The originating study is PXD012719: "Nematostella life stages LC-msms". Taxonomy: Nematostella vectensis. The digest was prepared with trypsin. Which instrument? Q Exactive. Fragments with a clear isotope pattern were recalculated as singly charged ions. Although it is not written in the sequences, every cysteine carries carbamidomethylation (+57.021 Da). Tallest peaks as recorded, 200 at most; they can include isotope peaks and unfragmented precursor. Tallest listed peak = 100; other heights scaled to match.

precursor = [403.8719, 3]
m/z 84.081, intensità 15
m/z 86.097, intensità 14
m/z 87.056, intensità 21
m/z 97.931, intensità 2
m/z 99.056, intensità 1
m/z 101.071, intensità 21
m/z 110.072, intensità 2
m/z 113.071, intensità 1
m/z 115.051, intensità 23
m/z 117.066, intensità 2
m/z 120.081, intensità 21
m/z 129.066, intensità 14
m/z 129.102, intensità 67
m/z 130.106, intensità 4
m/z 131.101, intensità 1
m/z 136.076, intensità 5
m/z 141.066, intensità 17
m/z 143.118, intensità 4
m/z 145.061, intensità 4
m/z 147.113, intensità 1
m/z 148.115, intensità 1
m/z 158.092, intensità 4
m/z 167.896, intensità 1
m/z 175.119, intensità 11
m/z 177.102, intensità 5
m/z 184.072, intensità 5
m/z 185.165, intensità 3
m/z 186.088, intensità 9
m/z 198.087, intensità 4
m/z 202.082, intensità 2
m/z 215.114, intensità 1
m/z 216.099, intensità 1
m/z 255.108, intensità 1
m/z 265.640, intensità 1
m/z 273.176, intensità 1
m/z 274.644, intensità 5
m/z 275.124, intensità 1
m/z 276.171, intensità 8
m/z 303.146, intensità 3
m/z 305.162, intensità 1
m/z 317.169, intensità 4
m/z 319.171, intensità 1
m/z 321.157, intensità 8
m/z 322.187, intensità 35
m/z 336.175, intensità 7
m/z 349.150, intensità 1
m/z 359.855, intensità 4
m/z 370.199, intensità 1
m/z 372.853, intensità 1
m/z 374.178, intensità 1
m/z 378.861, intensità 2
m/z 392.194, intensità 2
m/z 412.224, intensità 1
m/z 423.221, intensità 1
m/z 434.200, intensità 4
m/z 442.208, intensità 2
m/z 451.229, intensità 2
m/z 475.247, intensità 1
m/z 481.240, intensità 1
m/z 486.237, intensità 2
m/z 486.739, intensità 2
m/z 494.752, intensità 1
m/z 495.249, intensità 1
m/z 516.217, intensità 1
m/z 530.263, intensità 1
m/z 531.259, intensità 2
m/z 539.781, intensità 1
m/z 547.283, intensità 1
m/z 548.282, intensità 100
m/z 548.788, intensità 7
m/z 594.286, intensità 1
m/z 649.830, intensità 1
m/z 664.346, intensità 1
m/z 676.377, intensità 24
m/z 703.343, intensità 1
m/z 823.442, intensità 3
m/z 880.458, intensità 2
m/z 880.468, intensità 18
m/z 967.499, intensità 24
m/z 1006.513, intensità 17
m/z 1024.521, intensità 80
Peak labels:
* 175.119 = y1 +R
* 322.187 = y2 +F
* 451.229 = y3 +E
* 548.282 = y4 +P
* 274.644 = y4(2+)
* 676.377 = y5 +K
* 823.442 = y6 +F
* 412.224 = y6(2+)
* 880.468 = y7 +G
* 967.499 = y8 +S
* 1024.521 = y9 +G
* 115.051 = b2 +GG
* 186.088 = b3 +A
* 305.162 = y2-NH3
* 434.200 = y3-NH3
* 531.259 = y4-NH3
* 265.640 = y4-H2O(2+)
* 475.247 = y8-H2O(2+)
* 1006.513 = y9-H2O
* 516.217 = b7-H2O
* 87.056 = a2
* 158.092 = a3
* 101.071 = internal GA-CO
* 117.066 = internal GS-CO
* 129.066 = internal GA
* 145.061 = internal GS
* 184.072 = internal GSG-H2O
* 198.087 = internal AGS-H2O
* 202.082 = internal GSG
* 216.099 = internal AGS
* 276.171 = internal FK
* 349.150 = internal GSGF
* 84.081 = immonium K-NH3
* 120.081 = immonium F
Assignment: GGAGSGFKPEFR [0.99]
Molecular formula: C54H80N16O16
Calculated mass: 1208.5938 Da
Bond coverage: 10 of 11
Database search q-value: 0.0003
Order not shown by the fragments: none